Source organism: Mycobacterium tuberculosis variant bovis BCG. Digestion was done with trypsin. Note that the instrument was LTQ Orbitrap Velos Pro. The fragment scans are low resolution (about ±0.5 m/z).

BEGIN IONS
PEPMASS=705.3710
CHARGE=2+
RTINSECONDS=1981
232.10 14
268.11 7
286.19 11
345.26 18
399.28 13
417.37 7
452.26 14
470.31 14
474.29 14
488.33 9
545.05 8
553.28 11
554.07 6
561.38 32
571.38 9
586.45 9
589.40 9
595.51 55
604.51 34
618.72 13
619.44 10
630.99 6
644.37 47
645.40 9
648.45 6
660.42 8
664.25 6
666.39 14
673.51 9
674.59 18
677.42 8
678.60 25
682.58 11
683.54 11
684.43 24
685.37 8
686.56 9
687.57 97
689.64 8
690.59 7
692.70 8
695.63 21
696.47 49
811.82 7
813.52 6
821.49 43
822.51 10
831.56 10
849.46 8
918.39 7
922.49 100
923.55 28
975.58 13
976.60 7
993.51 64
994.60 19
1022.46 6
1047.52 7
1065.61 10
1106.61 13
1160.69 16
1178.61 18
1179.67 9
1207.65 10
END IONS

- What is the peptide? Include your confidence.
  TTTLATIM[Oxidation]SEIGR (prob. 99%)

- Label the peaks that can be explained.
  232.10 -> y2; 286.19 -> b3-H2O; 345.26 -> y3; 399.28 -> b4-H2O; 417.37 -> b4; 470.31 -> b5-H2O; 474.29 -> y4; 488.33 -> b5; 561.38 -> y5; 571.38 -> b6-H2O; 589.40 -> b6; 595.51 -> y11-H2O 2+; 604.51 -> y11 2+; 684.43 -> b7-H2O; 685.37 -> b7-H2O iso1; 696.47 -> prec-H2O 2+; 821.49 -> y7; 822.51 -> y7 iso1; 849.46 -> b8; 918.39 -> b9-H2O; 922.49 -> y8; 923.55 -> y8 iso1; 993.51 -> y9; 994.60 -> y9 iso1; 1047.52 -> b10-H2O; 1065.61 -> b10; 1106.61 -> y10; 1160.69 -> b11-H2O; 1178.61 -> b11; 1179.67 -> b11 iso1; 1207.65 -> y11

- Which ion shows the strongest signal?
  You are looking at y8 at m/z 922.49, which corresponds to the last 8 residues (TIMSEIGR), charge 1+.